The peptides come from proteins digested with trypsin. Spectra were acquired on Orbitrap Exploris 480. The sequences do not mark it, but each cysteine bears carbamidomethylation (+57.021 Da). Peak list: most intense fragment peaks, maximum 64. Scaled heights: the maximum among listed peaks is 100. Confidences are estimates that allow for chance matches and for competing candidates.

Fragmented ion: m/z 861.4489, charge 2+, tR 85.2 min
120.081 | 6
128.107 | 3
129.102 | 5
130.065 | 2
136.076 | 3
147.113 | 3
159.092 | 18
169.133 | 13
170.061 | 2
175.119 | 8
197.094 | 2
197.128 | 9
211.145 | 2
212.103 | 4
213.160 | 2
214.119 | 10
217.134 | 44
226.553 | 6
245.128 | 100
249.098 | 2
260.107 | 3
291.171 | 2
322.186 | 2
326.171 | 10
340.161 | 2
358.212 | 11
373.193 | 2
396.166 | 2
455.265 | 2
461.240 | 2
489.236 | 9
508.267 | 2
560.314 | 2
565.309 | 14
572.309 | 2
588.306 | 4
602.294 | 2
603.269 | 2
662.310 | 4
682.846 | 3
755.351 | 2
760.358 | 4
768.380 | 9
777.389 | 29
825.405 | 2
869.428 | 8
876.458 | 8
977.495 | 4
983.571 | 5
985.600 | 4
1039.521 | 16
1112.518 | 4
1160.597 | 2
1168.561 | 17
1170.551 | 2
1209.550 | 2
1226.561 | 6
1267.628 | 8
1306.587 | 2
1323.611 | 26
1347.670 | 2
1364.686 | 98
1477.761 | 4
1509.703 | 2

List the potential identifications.
PFIPVEYVPDQYVR 99%

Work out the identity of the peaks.
175.119 y1 | 565.309 y4 | 777.389 y6 | 876.458 y7 | 1039.521 y8 | 1168.561 y9 | 1267.628 y10 | 1364.686 y11 | 682.846 y11(2+) | 1477.761 y12 | 245.128 b2 | 358.212 b3 | 455.265 b4 | 760.358 y6-NH3 | 1347.670 y11-NH3 | 217.134 a2 | 169.133 int PV-CO | 197.128 int PV | 211.145 int IP | 326.171 int PVE | 489.236 int PVEY | 588.306 int PVEYV | 120.081 Imm-F | 136.076 Imm-Y

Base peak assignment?
Peak at m/z 245.128, assigned b2: the first 2 residues (PF), charge 1+.

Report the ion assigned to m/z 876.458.
The ion at m/z 876.458 is y7, corresponding to the last 7 residues (VPDQYVR), charge 1+.

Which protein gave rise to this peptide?
ABC-type dipeptide transport system, periplasmic component (Ferpe_1837, H9UEE5), residues 214 to 227.